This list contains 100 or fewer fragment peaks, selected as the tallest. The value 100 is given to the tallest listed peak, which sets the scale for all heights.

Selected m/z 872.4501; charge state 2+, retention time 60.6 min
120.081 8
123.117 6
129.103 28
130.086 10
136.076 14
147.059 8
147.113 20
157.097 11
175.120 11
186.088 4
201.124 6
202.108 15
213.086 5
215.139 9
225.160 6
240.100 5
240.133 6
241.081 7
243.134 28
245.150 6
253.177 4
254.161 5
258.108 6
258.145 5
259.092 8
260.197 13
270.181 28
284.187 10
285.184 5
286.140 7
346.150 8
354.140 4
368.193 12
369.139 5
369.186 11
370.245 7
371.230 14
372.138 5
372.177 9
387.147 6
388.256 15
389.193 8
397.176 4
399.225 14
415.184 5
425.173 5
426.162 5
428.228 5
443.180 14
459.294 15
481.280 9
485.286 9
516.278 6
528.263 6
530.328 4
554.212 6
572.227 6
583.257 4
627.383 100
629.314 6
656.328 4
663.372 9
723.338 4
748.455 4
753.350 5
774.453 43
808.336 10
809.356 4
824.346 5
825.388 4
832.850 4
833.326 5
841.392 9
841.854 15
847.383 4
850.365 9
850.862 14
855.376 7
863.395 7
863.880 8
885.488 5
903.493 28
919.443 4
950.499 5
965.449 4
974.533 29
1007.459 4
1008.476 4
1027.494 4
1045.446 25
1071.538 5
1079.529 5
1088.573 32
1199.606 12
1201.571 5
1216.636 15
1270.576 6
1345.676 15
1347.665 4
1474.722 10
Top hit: GVIEEQNAEFPAAQLK
Estimated confidence: confident
Competing matches: -
Molecular formula: C77H122N20O26; Theoretical neutral mass: 1742.8839 Da; Precursor error: +1.0 ppm; Explained intensity: 58%; Backbone bonds with an ion: 14 of 15; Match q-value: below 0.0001; Precursor neutral mass: 1742.886 Da; Order taken from the database: G1-V2
What each peak is:
mz,ion
627.38,y6
774.45,y7
1088.57,y10
974.53,y9
903.49,y8
243.13,int IE
270.18,b3
129.10,a2
147.11,y1
1345.68,y12
459.29,y4
388.26,y3
1216.64,y11
399.23,b4
371.23,y3-NH3
260.20,y2
368.19,int PAAQ
1199.61,y11-NH3
157.10,b2
130.09,y1-NH3
1474.72,y13
372.18,int IEE
481.28,int PAAQL
215.14,int IE-CO
259.09,int EE
120.08,imm. F
370.25,y3-H2O
241.08,int EE-H2O
528.26,b5
240.13,int PAA
258.11,int EQ
1071.54,y10-NH3
240.10,int EQ-H2O
753.35,b7-NH3
885.49,y8-H2O
656.33,b6
530.33,y5
186.09,int NA

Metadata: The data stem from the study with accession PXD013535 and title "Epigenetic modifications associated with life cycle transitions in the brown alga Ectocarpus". Source organism: Ectocarpus siliculosus. Experimental condition: strain: Ec32; material: histones from isolated nuclei; extract: acid-extracted histones, SDS-PAGE gel band, protease digest. Digestion of the proteins employed trypsin. Instrument: Q Exactive HF-X, HCD.